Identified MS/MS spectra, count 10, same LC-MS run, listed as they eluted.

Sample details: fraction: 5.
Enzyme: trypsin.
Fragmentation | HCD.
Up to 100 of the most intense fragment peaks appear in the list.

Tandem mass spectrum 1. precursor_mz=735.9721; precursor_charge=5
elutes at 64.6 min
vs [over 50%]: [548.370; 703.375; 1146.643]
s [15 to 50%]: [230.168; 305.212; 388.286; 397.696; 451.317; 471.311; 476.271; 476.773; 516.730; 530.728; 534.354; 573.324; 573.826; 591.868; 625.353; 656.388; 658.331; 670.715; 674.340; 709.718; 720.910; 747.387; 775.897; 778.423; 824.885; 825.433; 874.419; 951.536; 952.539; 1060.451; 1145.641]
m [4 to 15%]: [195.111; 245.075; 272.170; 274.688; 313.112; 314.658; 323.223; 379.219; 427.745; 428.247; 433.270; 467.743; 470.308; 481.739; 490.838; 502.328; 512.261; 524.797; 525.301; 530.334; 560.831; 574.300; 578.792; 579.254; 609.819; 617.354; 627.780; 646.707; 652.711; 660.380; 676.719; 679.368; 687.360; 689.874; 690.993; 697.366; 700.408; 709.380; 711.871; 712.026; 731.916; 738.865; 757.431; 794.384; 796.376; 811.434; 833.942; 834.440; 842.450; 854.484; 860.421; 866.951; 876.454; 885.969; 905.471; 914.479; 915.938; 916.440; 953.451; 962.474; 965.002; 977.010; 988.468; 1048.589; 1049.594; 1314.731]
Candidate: (+304.21)-QK(+304.21)S(+79.97)DAEEDGVTGSQDEEDSK(+304.21)PK(+304.21)
Certainty: 0.85
Competing matches: none
Chemical formula: C126[13C]28H252N31[15N]8O60P | Residues the ladder does not order: K2-D4
Assignments:
y2(2+): 274.688
whole tag: 305.212
b1: 433.270
y1: 451.317
y3(2+): 490.838
y4(2+): 534.354
y2: 548.370
b5-H3PO4(2+): 560.831
b4(2+): 574.300
y5(2+): 591.868
b5(2+): 609.819
b6-H3PO4(2+): 625.353
y6(2+): 656.388
b6(2+): 674.340
b7-H3PO4(2+): 689.874
y7(2+): 720.910
b7(2+): 738.865
b8-H3PO4(2+): 747.387
b9-H3PO4(2+): 775.897
y8(2+): 778.423
b8(2+): 796.376
b9(2+): 824.885
b10-H3PO4(2+): 825.433
y9-NH3(2+): 833.942
y9-NH3(2+) isotope: 834.440
y9(2+): 842.450
b10(2+): 874.419
y10(2+): 885.969
y11-H2O(2+): 905.471
y11(2+): 914.479
b11-H2O(2+): 915.938
b11-H2O(2+) isotope: 916.440
b12(2+): 953.451
y12(2+): 965.002

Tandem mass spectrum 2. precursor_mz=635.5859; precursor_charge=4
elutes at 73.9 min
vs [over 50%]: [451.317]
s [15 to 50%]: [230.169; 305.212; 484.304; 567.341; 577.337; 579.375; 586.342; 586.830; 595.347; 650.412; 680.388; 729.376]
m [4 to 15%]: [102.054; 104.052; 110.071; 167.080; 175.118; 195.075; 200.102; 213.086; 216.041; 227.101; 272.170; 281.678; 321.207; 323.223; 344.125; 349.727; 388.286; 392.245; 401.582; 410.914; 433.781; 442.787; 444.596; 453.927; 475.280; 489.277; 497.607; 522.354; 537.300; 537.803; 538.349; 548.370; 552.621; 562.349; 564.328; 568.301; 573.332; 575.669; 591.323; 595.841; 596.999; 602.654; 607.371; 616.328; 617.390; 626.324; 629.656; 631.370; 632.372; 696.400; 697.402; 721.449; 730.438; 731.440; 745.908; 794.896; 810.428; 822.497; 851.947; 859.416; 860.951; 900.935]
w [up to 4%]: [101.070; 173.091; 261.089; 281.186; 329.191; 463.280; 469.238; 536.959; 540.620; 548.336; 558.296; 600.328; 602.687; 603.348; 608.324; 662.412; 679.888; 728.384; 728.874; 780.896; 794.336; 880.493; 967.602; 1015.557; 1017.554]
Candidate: (+304.21)-K(+304.21)ETPS(+79.97)PEMETAAQK(+304.21)
Certainty: 0.95
Competing matches: none
Chemical formula: C88[13C]21H183N20[15N]6O37PS | Residues the ladder does not order: K1-E2, P4-S5, P6-E7
Assignments:
immonium Q: 101.070
immonium E: 102.054
immonium M: 104.052
y2-NH3(2+): 281.678
whole tag: 305.212
b2(2+): 433.781
y1: 451.317
b3(2+): 484.304
y2-NH3: 562.349
b5-H3PO4(2+): 567.341
y2: 579.375
b5(2+): 616.328
y3: 650.412
b7-H3PO4(2+): 680.388
y4: 721.449
b7(2+): 729.376
b8-H3PO4(2+): 745.908
b8(2+): 794.896
b9-H3PO4(2+): 810.428
y5: 822.497
b9(2+): 859.416
b10-H3PO4(2+): 860.951
b10-H2O(2+): 900.935
b3: 967.602

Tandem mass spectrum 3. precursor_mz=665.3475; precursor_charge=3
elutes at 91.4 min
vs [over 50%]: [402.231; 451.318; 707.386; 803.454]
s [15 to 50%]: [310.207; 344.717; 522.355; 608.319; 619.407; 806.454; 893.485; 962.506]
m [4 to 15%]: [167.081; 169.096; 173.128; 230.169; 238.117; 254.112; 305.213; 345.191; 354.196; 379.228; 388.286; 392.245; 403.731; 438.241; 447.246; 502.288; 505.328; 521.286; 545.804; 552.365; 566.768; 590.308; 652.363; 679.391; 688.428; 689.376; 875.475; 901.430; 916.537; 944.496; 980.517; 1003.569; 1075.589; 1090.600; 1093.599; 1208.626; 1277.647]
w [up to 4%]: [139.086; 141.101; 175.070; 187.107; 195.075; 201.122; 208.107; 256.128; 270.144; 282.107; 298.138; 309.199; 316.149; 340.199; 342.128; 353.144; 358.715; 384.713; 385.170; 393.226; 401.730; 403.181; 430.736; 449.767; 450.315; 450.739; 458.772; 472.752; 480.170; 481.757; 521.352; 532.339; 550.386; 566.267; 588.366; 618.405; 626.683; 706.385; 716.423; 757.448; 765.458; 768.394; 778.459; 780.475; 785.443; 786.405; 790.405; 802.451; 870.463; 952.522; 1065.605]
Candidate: (+304.21)-SESVVSSLDS(+79.97)PAK(+304.21)
Certainty: 0.99
Competing matches: none
Chemical formula: C70[13C]14H143N16[15N]4O32P | Residues the ladder does not order: none
Assignments:
internal-PA-CO: 141.101
internal-PA: 169.096
internal-SL-CO: 173.128
internal-SS: 175.070
internal-SV: 187.107
internal-SL: 201.122
internal-ESV-H2O: 298.138
whole tag: 305.213
y3(2+): 310.207
internal-ESV: 316.149
y4-H3PO4(2+): 344.717
b1: 392.245
y5-H3PO4(2+): 402.231
internal-SSLD: 403.181
y1: 451.318
y6-H3PO4(2+): 458.772
y7-H3PO4(2+): 502.288
y2-NH3: 505.328
b2: 521.286
y2: 522.355
y8-H3PO4(2+): 545.804
b3-H2O: 590.308
b3: 608.319
y3: 619.407
a4: 679.391
y4-H3PO4: 688.428
b4-H2O: 689.376
b4: 707.386
y4-H2O: 768.394
a5: 778.459
y4: 786.405
y5-H3PO4: 803.454
b5: 806.454
b6-H2O: 875.475
b6: 893.485
y5: 901.430
y6-H3PO4: 916.537
a7: 952.522
b7-H2O: 962.506
b7: 980.517
y7-H3PO4: 1003.569
a8: 1065.605
b8-H2O: 1075.589
y8-H3PO4: 1090.600
b8: 1093.599
b9: 1208.626
b10-H3PO4: 1277.647

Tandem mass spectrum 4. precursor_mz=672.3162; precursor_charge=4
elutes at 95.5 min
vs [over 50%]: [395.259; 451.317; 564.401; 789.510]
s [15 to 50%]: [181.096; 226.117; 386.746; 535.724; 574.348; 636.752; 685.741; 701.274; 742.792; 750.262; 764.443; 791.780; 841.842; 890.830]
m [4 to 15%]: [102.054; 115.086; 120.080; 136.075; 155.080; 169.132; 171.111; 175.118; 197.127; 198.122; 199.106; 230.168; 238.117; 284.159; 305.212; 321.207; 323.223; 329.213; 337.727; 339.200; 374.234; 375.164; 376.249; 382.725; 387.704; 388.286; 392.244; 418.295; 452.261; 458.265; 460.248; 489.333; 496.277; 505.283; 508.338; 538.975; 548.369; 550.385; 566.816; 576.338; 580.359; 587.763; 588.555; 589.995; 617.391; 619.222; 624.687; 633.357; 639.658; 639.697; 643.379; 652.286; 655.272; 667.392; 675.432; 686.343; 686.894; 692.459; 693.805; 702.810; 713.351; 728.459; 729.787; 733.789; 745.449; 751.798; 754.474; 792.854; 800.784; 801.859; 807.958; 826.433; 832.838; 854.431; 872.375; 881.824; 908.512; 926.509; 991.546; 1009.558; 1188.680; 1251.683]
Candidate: (+304.21)-RDS(+79.97)ES(+79.97)ESDETPTVPQLK(+304.21)
Certainty: 0.90
Competing matches: none
Chemical formula: C94[13C]14H180N24[15N]4O46P2 | Residues the ladder does not order: R1-D2, S3-E4, S5-D8, P11-V13
Assignments:
immonium E: 102.054
internal-VP-CO: 169.132
internal-TP-CO: 171.111
internal-TP-H2O: 181.096
internal-VP: 197.127
internal-PQ-CO: 198.122
internal-TP: 199.106
internal-PQ: 226.117
whole tag: 305.212
internal-PQL: 339.200
y4-NH3(2+): 386.746
b4-H3PO4(2+): 387.704
y4(2+): 395.259
y1: 451.317
b6-H3PO4(2+): 535.724
y2: 564.401
b2: 576.338
b7-H2O(2+): 619.222
b8-H3PO4(2+): 636.752
y3-NH3: 675.432
b8(2+): 685.741
y3: 692.459
b9-H3PO4(2+): 701.274
b9(2+): 750.262
b10-H3PO4(2+): 751.798
y4: 789.510
b10-H2O(2+): 791.780
b10(2+): 800.784
b4: 872.375
b12-H2O(2+): 890.830

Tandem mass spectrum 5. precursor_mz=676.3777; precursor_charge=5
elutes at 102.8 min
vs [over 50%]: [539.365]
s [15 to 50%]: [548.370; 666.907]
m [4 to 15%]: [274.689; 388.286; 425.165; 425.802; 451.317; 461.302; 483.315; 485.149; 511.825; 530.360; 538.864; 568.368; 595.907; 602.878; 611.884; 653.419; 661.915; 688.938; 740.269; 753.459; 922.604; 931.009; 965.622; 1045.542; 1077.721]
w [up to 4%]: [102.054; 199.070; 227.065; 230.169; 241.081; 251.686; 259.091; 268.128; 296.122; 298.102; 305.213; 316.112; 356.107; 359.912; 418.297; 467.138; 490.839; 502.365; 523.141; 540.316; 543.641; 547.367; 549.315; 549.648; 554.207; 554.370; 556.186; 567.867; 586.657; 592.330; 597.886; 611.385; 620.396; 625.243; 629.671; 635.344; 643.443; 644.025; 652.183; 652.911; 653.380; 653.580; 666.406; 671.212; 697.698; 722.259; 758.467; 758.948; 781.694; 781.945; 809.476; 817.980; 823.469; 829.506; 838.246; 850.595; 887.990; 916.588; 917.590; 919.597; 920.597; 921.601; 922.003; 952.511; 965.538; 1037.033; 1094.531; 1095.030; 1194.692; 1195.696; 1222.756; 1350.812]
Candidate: (+304.21)-LK(+304.21)N(+0.98)GLSQPS(+79.97)EEEADIPK(+304.21)PK(+304.21)
Certainty: 0.90
Competing matches: none
Chemical formula: C122[13C]28H250N27[15N]8O48P | Residues the ladder does not order: P8-E10
Assignments:
immonium E: 102.054
internal-EE-H2O: 241.081
internal-EE: 259.091
y2(2+): 274.689
internal-EAD-H2O: 298.102
whole tag: 305.213
internal-EAD: 316.112
y4(3+): 359.912
b1: 418.297
b2(2+): 425.802
y1: 451.317
b3(2+): 483.315
y3(2+): 490.839
b4(2+): 511.825
internal-PS(+79.97)EE: 523.141
y2-H2O: 530.360
y4(2+): 539.365
y2: 548.370
b5(2+): 568.368
y5(2+): 595.907
b6-H2O(2+): 602.878
b6(2+): 611.884
internal-IPK(+304.21): 643.443
internal-PS(+79.97)EEE: 652.183
y6(2+): 653.419
b7-H2O(2+): 666.907
y7(2+): 688.938
y8(2+): 753.459
internal-DIPK(+304.21): 758.467
b9-H3PO4(2+): 758.948
y9(2+): 817.980
b10-H3PO4(2+): 823.469
b2: 850.595
b11-H3PO4(2+): 887.990
b12-H3PO4(2+): 952.511
y12-H3PO4(2+): 965.538
b3: 965.622
b14-H3PO4(2+): 1045.542
y4: 1077.721
b14(2+): 1094.531
b14(2+) isotope: 1095.030
b6: 1222.756
b7: 1350.812

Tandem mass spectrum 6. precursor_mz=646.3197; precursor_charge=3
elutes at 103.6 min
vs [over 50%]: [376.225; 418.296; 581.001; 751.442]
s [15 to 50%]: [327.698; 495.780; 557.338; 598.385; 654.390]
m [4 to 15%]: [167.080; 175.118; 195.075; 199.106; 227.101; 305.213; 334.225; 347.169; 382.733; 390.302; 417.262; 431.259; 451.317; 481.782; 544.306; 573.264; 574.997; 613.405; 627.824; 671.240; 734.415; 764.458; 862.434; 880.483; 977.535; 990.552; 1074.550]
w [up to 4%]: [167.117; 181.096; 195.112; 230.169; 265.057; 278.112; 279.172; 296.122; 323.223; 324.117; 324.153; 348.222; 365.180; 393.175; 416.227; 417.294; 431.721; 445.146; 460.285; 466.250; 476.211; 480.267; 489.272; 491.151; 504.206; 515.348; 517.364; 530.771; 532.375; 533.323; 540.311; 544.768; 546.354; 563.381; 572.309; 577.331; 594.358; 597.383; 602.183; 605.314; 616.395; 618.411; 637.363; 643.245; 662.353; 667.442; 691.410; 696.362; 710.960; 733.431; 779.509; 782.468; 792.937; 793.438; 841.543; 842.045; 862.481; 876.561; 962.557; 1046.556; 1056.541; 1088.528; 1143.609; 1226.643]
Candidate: (+304.21)-LPT(+79.97)PS(+79.97)PEPPPSVVR
Certainty: 0.99
Competing matches: none
Chemical formula: C75[13C]7H136N18[15N]2O29P2 | Residues the ladder does not order: P4-S5, S11-V13
Assignments:
internal-PP-CO: 167.117
y1: 175.118
internal-PP: 195.112
internal-PE-CO: 199.106
internal-PE: 227.101
internal-PS(+79.97): 265.057
y5(2+): 279.172
whole tag: 305.213
internal-PEP: 324.153
y6(2+): 327.698
y7(2+): 376.225
a1: 390.302
b1: 418.296
y4: 460.285
y9-H2O(2+): 480.267
y9(2+): 489.272
internal-PS(+79.97)PE: 491.151
b2: 515.348
y5-NH3: 540.311
y5: 557.338
y11-H3PO4(2+): 572.309
internal-PPPSVV: 577.331
b3-H3PO4: 598.385
y6-NH3: 637.363
y6: 654.390
b3: 696.362
y7-H2O: 733.431
y7-NH3: 734.415
y7: 751.442
b5-H3PO4: 862.434
y8-H2O: 862.481
y8: 880.483
y9: 977.535
y10-H3PO4: 1046.556
b7-H3PO4: 1088.528
y11-H3PO4: 1143.609

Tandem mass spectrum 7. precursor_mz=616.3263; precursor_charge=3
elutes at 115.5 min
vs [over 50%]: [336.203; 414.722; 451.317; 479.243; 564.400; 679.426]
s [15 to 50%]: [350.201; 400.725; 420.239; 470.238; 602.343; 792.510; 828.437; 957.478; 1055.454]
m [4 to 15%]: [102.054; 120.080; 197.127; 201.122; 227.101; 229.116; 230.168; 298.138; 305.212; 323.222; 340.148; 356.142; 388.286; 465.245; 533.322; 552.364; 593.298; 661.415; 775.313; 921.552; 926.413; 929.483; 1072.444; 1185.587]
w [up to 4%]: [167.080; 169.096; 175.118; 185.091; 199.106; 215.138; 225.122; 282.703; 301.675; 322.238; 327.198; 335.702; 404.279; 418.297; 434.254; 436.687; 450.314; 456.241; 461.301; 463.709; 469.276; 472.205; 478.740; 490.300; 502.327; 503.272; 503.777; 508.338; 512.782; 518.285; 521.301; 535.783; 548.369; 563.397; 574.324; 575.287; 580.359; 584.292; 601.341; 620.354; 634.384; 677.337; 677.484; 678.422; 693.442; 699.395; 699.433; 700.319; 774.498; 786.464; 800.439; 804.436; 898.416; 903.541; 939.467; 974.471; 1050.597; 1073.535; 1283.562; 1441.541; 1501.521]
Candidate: (+304.21)-DIS(+79.97)PEEIDLK(+304.21)
Certainty: 0.99
Competing matches: none
Chemical formula: C66[13C]14H134N13[15N]4O29P | Residues the ladder does not order: none
Assignments:
immonium E: 102.054
internal-PE-CO: 199.106
internal-ID-CO: 201.122
internal-PE: 227.101
internal-ID: 229.116
y2(2+): 282.703
whole tag: 305.212
internal-PEE: 356.142
b1: 420.239
y1: 451.317
b2: 533.322
y2: 564.400
y7(2+): 574.324
b3-H3PO4: 602.343
y3-H2O: 661.415
y3: 679.426
b4-H3PO4: 699.395
b3: 700.319
y4-H2O: 774.498
y4: 792.510
b5-H3PO4: 828.437
a5: 898.416
y5-H2O: 903.541
y5: 921.552
b5: 926.413
b6-H3PO4: 957.478
y6: 1050.597
b6: 1055.454
b8-H3PO4: 1185.587
b8: 1283.562

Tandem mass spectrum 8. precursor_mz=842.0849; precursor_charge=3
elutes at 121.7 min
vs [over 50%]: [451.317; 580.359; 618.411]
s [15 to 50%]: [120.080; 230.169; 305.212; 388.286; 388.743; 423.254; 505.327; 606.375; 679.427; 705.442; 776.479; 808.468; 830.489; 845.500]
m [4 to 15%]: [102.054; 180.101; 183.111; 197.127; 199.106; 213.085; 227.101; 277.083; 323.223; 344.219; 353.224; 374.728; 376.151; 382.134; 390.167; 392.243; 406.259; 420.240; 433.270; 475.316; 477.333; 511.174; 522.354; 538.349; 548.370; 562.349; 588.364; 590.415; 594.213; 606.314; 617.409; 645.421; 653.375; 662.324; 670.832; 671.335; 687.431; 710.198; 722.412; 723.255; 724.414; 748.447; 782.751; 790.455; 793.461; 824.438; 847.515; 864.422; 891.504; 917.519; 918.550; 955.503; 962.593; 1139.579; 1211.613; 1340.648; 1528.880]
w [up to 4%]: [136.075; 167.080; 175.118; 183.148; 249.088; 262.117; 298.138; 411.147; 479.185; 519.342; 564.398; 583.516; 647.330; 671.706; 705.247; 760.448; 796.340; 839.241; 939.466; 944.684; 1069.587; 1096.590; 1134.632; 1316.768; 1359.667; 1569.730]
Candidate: (+304.21)-SLLPN(+0.98)S(+79.97)SQDELM(+15.99)EVEK(+304.21)
Certainty: 0.85
Competing matches: none
Chemical formula: C92[13C]14H177N20[15N]4O41PS | Residues the ladder does not order: P4-N5, S6-L11
Assignments:
immonium E: 102.054
internal-PN(+0.98): 213.085
internal-M(+15.99)E-CO: 249.088
internal-M(+15.99)E: 277.083
whole tag: 305.212
internal-M(+15.99)EV: 376.151
internal-ELM(+15.99): 390.167
b1: 392.243
y1: 451.317
a2: 477.333
b2: 505.327
y2-H2O: 562.349
y2: 580.359
a3: 590.415
b3: 618.411
y3: 679.427
internal-PN(+0.98)S(+79.97)SQD: 710.198
y4-H2O: 790.455
y4: 808.468
b5: 830.489
y5-CH4SO: 891.504
y5: 955.503
b11: 1569.730

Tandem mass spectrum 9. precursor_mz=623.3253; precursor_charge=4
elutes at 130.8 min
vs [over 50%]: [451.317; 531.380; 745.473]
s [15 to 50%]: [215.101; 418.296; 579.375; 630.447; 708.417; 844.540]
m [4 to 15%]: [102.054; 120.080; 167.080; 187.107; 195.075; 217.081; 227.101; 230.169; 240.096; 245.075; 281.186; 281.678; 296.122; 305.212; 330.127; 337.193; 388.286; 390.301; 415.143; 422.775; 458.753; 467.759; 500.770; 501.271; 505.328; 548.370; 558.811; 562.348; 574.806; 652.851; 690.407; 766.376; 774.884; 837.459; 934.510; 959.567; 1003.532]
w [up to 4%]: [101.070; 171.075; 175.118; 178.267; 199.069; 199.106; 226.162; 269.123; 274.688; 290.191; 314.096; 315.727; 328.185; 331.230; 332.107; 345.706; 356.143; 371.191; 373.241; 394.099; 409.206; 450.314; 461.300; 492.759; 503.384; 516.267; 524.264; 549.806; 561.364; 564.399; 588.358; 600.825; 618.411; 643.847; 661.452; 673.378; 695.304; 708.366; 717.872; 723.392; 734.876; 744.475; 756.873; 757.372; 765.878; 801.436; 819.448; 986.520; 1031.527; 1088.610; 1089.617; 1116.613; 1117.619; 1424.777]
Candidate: (+304.21)-LLVDVDESTLS(+79.97)PEEQK(+304.21)
Certainty: 0.98
Competing matches: none
Chemical formula: C93[13C]14H179N20[15N]4O40P | Residues the ladder does not order: S8-S11
Assignments:
immonium Q: 101.070
immonium E: 102.054
internal-VD-CO: 187.107
internal-ES-H2O: 199.069
internal-PE-CO: 199.106
internal-VD: 215.101
internal-ES: 217.081
y1(2+): 226.162
internal-PE: 227.101
internal-DE: 245.075
y2-NH3(2+): 281.678
y2(2+): 290.191
whole tag: 305.212
internal-DES-H2O: 314.096
internal-LVD: 328.185
internal-DVD: 330.127
internal-DES: 332.107
y3-H2O(2+): 345.706
internal-PEE: 356.143
a1: 390.301
internal-S(+79.97)PE: 394.099
b1: 418.296
y1: 451.317
y5-H2O(2+): 458.753
y5(2+): 467.759
a2: 503.384
b2: 531.380
y7-H3PO4(2+): 558.811
y2-H2O: 561.364
y2-NH3: 562.348
y2: 579.375
b3: 630.447
y9-H3PO4(2+): 652.851
y3-H2O: 690.407
y3: 708.417
b4: 745.473
y11-H3PO4(2+): 774.884
y4-H2O: 819.448
y4: 837.459
b5: 844.540
y5: 934.510
b6: 959.567
y6-H3PO4: 1003.532
b7: 1088.610
b7 isotope: 1089.617
y7-H3PO4: 1116.613
y7-H3PO4 isotope: 1117.619

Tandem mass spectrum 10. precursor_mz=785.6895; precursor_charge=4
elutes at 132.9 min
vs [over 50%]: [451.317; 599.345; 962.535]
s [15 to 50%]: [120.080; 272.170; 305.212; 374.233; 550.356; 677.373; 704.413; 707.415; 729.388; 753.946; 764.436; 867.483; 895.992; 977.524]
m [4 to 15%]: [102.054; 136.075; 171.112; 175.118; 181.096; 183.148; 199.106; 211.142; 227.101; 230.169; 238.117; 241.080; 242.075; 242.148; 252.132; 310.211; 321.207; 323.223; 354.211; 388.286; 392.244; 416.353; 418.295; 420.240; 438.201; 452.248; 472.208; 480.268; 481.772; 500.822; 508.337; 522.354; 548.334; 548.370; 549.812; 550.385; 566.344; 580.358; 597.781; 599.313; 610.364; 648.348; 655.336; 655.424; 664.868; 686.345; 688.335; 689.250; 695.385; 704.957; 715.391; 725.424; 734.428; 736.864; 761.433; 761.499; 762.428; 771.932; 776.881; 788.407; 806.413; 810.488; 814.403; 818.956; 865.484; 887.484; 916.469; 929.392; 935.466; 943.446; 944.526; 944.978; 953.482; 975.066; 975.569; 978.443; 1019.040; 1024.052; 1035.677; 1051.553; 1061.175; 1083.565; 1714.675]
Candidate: (+304.21)-S(+79.97)PPK(+304.21)VPIVIQDDSLPTGPPPQIR
Certainty: 0.95
Competing matches: none
Chemical formula: C127[13C]14H234N31[15N]4O42P | Residues the ladder does not order: P2-K4, P6-I7, Q10-L14, P19-I22
Assignments:
y1: 175.118
internal-GPP: 252.132
whole tag: 305.212
internal-VPI: 310.211
y6(2+): 354.211
b1: 472.208
y9(2+): 481.772
b4-H3PO4(2+): 500.822
b4(2+): 549.812
b5-H3PO4(2+): 550.356
b5(2+): 599.345
y5: 610.364
b7-H3PO4(2+): 655.424
b7(2+): 704.413
b8-H3PO4(2+): 704.957
y6: 707.415
b8(2+): 753.946
b9-H3PO4(2+): 761.499
y7: 764.436
b9(2+): 810.488
y8: 865.484
y9-H2O: 944.526
y9: 962.535
b13-H2O(2+): 1024.052